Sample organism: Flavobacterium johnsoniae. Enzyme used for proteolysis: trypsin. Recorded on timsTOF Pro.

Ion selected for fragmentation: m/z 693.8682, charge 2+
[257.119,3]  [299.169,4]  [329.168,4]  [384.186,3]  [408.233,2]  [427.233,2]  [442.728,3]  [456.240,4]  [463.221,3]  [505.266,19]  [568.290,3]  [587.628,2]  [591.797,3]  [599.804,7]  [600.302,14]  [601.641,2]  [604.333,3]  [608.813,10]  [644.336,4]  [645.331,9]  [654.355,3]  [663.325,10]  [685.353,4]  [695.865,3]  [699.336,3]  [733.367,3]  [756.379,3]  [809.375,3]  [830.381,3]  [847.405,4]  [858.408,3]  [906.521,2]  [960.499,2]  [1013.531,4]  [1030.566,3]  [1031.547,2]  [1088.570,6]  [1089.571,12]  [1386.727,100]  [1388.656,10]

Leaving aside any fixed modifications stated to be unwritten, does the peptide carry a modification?
Yes. Modification entry: deamidation on N10.

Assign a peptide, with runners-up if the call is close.
- VAQGALNEVN(+0.98)DKK: 0.90

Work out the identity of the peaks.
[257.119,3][?]  [299.169,4][b3]  [329.168,4][?]  [384.186,3][?]  [408.233,2][?]  [427.233,2][b5]  [442.728,3][?]  [456.240,4][?]  [463.221,3][?]  [505.266,19][y4]  [568.290,3][?]  [587.628,2][?]  [591.797,3][?]  [599.804,7][y11-H2O++]  [600.302,14][y11-NH3++]  [601.641,2][?]  [604.333,3][y5]  [608.813,10][y11++]  [644.336,4][y12++]  [645.331,9][?]  [654.355,3][b7]  [663.325,10][?]  [685.353,4][precursor-NH3++]  [695.865,3][?]  [699.336,3][?]  [733.367,3][y6]  [756.379,3][?]  [809.375,3][?]  [830.381,3][y7-NH3]  [847.405,4][y7]  [858.408,3][?]  [906.521,2][?]  [960.499,2][y8]  [1013.531,4][y9-H2O]  [1030.566,3][?]  [1031.547,2][y9]  [1088.570,6][y10]  [1089.571,12][?]  [1386.727,100][precursor]  [1388.656,10][?]

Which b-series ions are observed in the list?
b3, b5 and b7.